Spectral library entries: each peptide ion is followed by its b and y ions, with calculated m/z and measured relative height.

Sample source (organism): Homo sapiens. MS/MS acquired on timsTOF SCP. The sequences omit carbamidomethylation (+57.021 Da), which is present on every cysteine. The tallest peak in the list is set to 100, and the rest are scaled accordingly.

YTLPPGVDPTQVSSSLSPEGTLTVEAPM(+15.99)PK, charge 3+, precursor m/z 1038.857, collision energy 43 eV
244.166 / 89 "y2", 265.118 / 50 "b2", 378.202 / 38 "b3",
475.255 / 69 "b4", 488.254 / 42 "y4", 559.291 / 66 "y5",
629.329 / 48 "b6", 688.333 / 47 "y6", 693.353 / 55 "y13(2+)",
728.398 / 57 "b7", 736.869 / 100 "y14(2+)", 787.402 / 33 "y7",
793.411 / 48 "y15(2+)", 843.425 / 38 "b8", 888.450 / 29 "y8",
923.959 / 72 "y18(2+)", 940.477 / 24 "b9", 1001.534 / 21 "y9",
1102.581 / 30 "y10", 1136.573 / 46 "y22(2+)", 1159.603 / 29 "y11",
1169.584 / 22 "b11", 1268.652 / 16 "b12", 1288.645 / 35 "y12",
1385.698 / 49 "y13", 1472.730 / 30 "y14"

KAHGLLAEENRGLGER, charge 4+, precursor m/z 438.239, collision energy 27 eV
254.156 / 30 "b5(2+)", 394.220 / 32 "b4", 401.220 / 42 "y7(2+)",
465.741 / 53 "y8(2+)", 474.267 / 24 "y4", 475.259 / 39 "b9(2+)",
507.304 / 75 "b5", 530.263 / 32 "y9(2+)", 531.289 / 33 "y5",
565.781 / 100 "y10(2+)", 620.388 / 23 "b6", 622.323 / 54 "y11(2+)",
691.425 / 22 "b7", 707.376 / 40 "y13(2+)"

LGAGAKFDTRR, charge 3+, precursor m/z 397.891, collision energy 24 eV
331.220 / 39 "y2", 411.733 / 43 "y6(2+)", 432.268 / 4 "y3",
447.251 / 44 "y7(2+)", 475.762 / 52 "y8(2+)", 509.277 / 40 "b10(2+)",
511.281 / 67 "y9(2+)", 539.791 / 100 "y10(2+)", 547.295 / 38 "y4",
694.363 / 42 "y5", 760.399 / 24 "b8", 822.458 / 30 "y6"

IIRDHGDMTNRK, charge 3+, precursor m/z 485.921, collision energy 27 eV
303.214 / 37 "y2", 325.176 / 55 "y5(2+)", 346.696 / 29 "b6(2+)",
404.209 / 100 "b7(2+)", 417.257 / 44 "y3", 498.303 / 37 "b4",
518.305 / 59 "y4", 615.294 / 65 "y10(2+)", 649.345 / 66 "y5",
671.836 / 31 "y11(2+)", 764.372 / 27 "y6", 807.411 / 34 "b7",
821.393 / 28 "y7", 958.452 / 20 "y8", 1073.479 / 64 "y9"

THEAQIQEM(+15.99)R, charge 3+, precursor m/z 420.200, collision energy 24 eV
239.114 / 43 "b2", 368.156 / 96 "b3", 439.194 / 62 "b4",
451.197 / 92 "y3", 567.252 / 100 "b5", 579.255 / 59 "y4",
680.336 / 76 "b6", 692.340 / 52 "y5"

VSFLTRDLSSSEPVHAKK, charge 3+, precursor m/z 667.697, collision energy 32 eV
334.176 / 89 "b3", 340.216 / 71 "y6(2+)", 410.222 / 90 "b7(2+)",
448.253 / 80 "y8(2+)", 483.304 / 36 "y4", 491.769 / 70 "y9(2+)",
510.280 / 6 "b9(2+)", 535.285 / 97 "y10(2+)", 582.372 / 39 "y5",
679.425 / 62 "y6", 777.915 / 46 "y14(2+)", 808.468 / 41 "y7",
819.436 / 40 "b7", 828.423 / 82 "b15(2+)", 834.457 / 76 "y15(2+)",
863.942 / 53 "b16(2+)", 895.500 / 47 "y8", 907.992 / 45 "y16(2+)",
932.520 / 39 "b8", 951.508 / 100 "y17(2+)", 982.532 / 26 "y9",
1019.552 / 53 "b9"

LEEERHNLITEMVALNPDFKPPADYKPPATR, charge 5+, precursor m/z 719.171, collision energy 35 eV
243.134 / 74 "b2", 372.177 / 65 "b3", 444.257 / 50 "y4",
541.309 / 54 "y5", 606.822 / 94 "y11(2+)", 748.364 / 52 "b12(2+)",
797.898 / 43 "b13(2+)", 833.417 / 100 "b14(2+)", 850.444 / 68 "y15(2+)",
889.959 / 41 "b15(2+)", 908.422 / 17 "b7", 999.526 / 72 "y18(2+)",
1212.637 / 33 "y11", 1239.128 / 6 "b21(2+)"

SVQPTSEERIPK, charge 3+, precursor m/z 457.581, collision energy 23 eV
315.166 / 33 "b3", 429.738 / 44 "y7(2+)", 480.261 / 43 "y8(2+)",
513.351 / 21 "y4", 528.788 / 100 "y9(2+)", 592.817 / 49 "y10(2+)",
642.393 / 57 "y5", 858.468 / 24 "y7", 959.516 / 43 "y8"

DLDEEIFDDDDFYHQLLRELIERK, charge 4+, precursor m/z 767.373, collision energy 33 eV
229.118 / 66 "b2", 344.145 / 53 "b3", 472.288 / 100 "y7(2+)",
473.188 / 91 "b4", 602.230 / 49 "b5", 649.401 / 56 "y10(2+)",
715.314 / 80 "b6", 717.931 / 75 "y11(2+)", 799.462 / 53 "y12(2+)",
872.996 / 59 "y13(2+)", 930.510 / 43 "y14(2+)", 988.023 / 61 "y15(2+)",
1045.537 / 60 "y16(2+)", 1103.050 / 68 "y17(2+)", 1176.585 / 50 "y18(2+)"

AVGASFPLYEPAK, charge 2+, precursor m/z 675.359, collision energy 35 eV
228.134 / 43 "b3", 299.171 / 54 "b4", 315.203 / 93 "y3",
386.203 / 72 "b5", 444.245 / 37 "y4", 533.272 / 46 "b6",
607.309 / 30 "y5", 817.445 / 100 "y7", 964.514 / 56 "y8",
1035.515 / 33 "b10", 1051.546 / 24 "y9", 1179.604 / 74 "y11"

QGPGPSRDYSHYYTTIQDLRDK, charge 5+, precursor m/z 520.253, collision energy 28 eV
266.166 / 83 "y4(2+)", 283.140 / 57 "b3", 418.241 / 50 "y3",
437.214 / 79 "b5", 444.251 / 38 "y7(2+)", 494.775 / 56 "y8(2+)",
531.325 / 78 "y4", 545.299 / 76 "y9(2+)", 591.768 / 60 "b11(2+)",
626.830 / 62 "y10(2+)", 646.352 / 57 "y5", 680.347 / 71 "b7",
708.362 / 63 "y11(2+)", 774.410 / 100 "y6", 887.495 / 28 "y7",
959.453 / 48 "y15(2+)", 988.542 / 45 "y8", 1089.590 / 35 "y9",
1252.653 / 37 "y10"